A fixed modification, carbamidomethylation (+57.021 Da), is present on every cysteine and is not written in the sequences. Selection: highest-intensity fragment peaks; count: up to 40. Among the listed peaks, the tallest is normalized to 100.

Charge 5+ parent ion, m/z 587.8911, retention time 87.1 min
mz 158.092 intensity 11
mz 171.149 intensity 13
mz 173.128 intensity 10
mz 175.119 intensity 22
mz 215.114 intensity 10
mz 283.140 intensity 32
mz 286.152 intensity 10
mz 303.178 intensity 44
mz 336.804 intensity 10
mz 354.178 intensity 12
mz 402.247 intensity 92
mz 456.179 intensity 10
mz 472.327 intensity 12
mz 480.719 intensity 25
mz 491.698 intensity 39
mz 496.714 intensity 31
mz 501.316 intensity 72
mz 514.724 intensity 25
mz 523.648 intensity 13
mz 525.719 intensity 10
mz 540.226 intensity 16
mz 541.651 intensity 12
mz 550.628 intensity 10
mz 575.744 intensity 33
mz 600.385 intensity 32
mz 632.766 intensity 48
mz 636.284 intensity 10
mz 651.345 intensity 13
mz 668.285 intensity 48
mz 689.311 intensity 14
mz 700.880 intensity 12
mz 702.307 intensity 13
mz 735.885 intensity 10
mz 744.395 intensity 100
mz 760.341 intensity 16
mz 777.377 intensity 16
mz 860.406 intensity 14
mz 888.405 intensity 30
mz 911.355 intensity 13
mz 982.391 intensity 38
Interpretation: TM(+15.99)HCHLDAPANAISVCRDAAQVVVAGR
Reliability: high, 98%
Chemical formula: C120H199N41O39S3
Theoretical neutral mass: 2934.4011 Da
Error: +6.1 ppm
Matched intensity: 73%
Cleavages seen: 15 of 26
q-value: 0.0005
Protein match: GATOR2 complex protein WDR24 (WDR24, Q96S15)
Residues: 20-46
Species: Homo sapiens
What each peak is: {"y(1)": 175.119, "y(3)": 303.178, "y(4)": 402.247, "y(5)": 501.316, "y(6)": 600.385, "y(12)(2+)": 651.345, "y(13)(2+)": 700.880, "y(14)(2+)": 744.395, "b(7)": 911.355, "b(7)(2+)": 456.179, "b(8)": 982.391, "b(8)(2+)": 491.698, "b(9)(2+)": 540.226, "b(10)(2+)": 575.744, "b(11)(2+)": 632.766, "b(12)(2+)": 668.285, "b(18)(3+)": 689.311, "y(1)-NH3": 158.092, "y(2)-NH3": 215.114, "y(3)-NH3": 286.152, "y(14)-NH3(2+)": 735.885, "int PAN": 283.140, "int APAN": 354.178}

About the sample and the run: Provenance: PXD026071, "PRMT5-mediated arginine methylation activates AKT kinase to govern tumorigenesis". The sample comes from Homo sapiens. Conditions of this sample: strain: HEK293T; material: cells; genotype: HA-AKT1 overexpression; time: 48 h post transfection; extract: HA immunoprecipitation, AKT1 gel band. Digestion: trypsin. Setup: Orbitrap Fusion Lumos, HCD.